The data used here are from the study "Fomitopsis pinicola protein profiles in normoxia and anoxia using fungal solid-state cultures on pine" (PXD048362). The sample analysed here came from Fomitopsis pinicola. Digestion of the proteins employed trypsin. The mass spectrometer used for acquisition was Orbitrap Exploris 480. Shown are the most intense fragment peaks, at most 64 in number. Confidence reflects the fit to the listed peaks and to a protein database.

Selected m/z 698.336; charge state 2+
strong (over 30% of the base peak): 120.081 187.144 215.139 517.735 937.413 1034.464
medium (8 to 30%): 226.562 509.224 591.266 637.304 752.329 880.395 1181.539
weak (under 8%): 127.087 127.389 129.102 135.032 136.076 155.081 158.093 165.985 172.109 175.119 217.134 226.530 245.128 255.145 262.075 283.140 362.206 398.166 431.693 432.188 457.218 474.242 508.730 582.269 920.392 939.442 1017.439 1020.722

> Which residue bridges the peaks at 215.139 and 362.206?
The gap equals 147.067 and corresponds to phenylalanine (F), which has a residue mass of 147.068.

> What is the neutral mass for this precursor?
Neutral mass = 2 × (m/z − 1.00728) = 1394.657 Da.

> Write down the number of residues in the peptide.
12 residues long.

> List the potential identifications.
TLFPGQDYNNAR, probability 99%

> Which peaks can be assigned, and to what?
1034.464 y9 | 187.144 a2 | 215.139 b2 | 517.735 y9(2+) | 937.413 y8 | 120.081 F immonium | 637.304 y5 | 752.329 y6 | 591.266 y10(2+) | 1181.539 y10 | 880.395 y7 | 509.224 y9-NH3(2+) | 398.166 int PGQD | 283.140 int PGQ | 175.119 y1 | 217.134 int FP-CO | 155.081 int PG | 920.392 y8-NH3 | 474.242 y4 | 1017.439 y9-NH3 | 245.128 int FP | 136.076 Y immonium | 362.206 b3 | 508.730 y9-H2O(2+) | 127.087 int PG-CO | 431.693 y7-H2O(2+) | 582.269 y10-H2O(2+) | 457.218 y4-NH3 | 158.093 y1-NH3 | 432.188 y7-NH3(2+)

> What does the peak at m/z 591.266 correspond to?
For m/z 591.266, the assignment is y10(2+): the last 10 residues (FPGQDYNNAR), charge 2+.

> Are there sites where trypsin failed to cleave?
No missed cleavages.